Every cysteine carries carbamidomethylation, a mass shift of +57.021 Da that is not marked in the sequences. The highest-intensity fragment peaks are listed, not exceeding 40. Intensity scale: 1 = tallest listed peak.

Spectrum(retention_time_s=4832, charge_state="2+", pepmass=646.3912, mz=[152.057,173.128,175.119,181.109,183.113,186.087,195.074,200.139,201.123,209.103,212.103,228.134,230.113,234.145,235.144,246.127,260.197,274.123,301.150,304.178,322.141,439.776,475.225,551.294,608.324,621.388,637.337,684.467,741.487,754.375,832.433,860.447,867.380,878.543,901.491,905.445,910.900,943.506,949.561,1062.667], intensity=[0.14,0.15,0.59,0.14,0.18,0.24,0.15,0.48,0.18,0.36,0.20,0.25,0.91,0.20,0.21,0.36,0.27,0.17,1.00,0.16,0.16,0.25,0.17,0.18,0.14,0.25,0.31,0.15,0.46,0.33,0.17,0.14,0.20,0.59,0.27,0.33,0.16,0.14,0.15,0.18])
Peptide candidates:
1) TQAIHGPLTLLK (99%)
Formula: C59H102N16O16
Mass error: +1.5 ppm
Matched intensity: 40%
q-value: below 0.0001
Peaks accounted for:
212.103	b2-H2O
230.113	b2
260.197	y2
301.150	b3
439.776	y8++
551.294	b5
684.467	y6
741.487	y7
878.543	y8
901.491	b9-H2O
1062.667	y10

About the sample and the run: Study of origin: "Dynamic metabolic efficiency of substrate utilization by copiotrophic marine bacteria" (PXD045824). The study covers Alteromonas macleodii and Ruegeria pomeroyi DSS-3. Two copiotrophic marine bacteria, Ruegeria pomeroyi DSS-3 and Alteromonas macleodii MIT1002, were grown in batch culture on glucose, acetate, or both at equal carbon equivalents. Growth, uptake, respiration and gene and protein expression were followed through the growth cycle to understand determinants of bacterial growth and carbon use efficiency. Proteomes of biological triplicates were measured by label-free LC-MS/MS. Recorded for this sample: strain: DSS-3; material: cells; medium: glucose + acetate. The proteins had been digested by trypsin. The mass spectrometer used for acquisition was Orbitrap Fusion.